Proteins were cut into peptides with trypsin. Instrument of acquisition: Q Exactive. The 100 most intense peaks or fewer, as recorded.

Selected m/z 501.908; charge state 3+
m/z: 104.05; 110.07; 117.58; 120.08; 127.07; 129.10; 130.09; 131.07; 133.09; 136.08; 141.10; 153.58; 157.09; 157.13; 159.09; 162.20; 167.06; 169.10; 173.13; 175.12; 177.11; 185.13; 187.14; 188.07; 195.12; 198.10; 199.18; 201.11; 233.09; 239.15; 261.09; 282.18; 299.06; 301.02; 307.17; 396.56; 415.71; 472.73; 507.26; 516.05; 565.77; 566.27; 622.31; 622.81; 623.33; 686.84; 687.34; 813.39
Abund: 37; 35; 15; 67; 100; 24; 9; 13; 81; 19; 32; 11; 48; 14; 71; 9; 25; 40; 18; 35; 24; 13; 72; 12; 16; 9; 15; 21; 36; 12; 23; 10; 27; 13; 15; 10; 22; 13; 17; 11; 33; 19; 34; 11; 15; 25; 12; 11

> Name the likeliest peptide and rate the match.
MEIWNPSEWRR (confidence 99%)

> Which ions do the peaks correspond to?
imm M (104.05), imm W (159.09), y1+ (175.12), a2+ (233.09), b2+ (261.09), y6++ (415.71), y7++ (472.73), y8++ (565.77), y8++ isotope (566.27), y9++ (622.31), y9++ isotope (622.81), y10++ (686.84), y10++ isotope (687.34), y6-NH3+ (813.39)

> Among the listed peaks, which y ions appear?
y1, y6, y7, y8, y9 and y10.

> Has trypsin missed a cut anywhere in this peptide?
The sequence shows 1: after R10.